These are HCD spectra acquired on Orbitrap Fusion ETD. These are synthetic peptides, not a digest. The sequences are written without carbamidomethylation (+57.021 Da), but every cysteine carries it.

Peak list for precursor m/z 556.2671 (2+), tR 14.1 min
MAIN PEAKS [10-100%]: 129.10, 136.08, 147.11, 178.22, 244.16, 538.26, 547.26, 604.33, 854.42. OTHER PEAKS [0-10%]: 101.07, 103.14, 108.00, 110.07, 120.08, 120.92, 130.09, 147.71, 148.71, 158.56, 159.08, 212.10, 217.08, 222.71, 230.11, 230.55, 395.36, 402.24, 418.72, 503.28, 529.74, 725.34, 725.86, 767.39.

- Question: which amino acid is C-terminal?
  Lysine, symbol K.

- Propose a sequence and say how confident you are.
  QESYTTGTPK, probability 99%

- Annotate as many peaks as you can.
  101.07 is a1+, 129.10 is y1-H2O+, 130.09 is y1-NH3+, 136.08 is imm(Y), 147.11 is y1+, 159.08 is internal TG, 217.08 is internal ES, 230.11 is a2+, 244.16 is y2+, 418.72 is y8-H2O++, 503.28 is y5+, 547.26 is p-H2O++, 604.33 is y6+, 767.39 is y7+, 854.42 is y8+

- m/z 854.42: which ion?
  mz=854.42; ion=y8+; description=the last 8 residues (SYTTGTPK), charge 1+

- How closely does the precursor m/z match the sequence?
  Against the calculated m/z of 556.2669, the error is +0.3 ppm.

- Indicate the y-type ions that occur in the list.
  y1, y2, y5, y6, y7 and y8.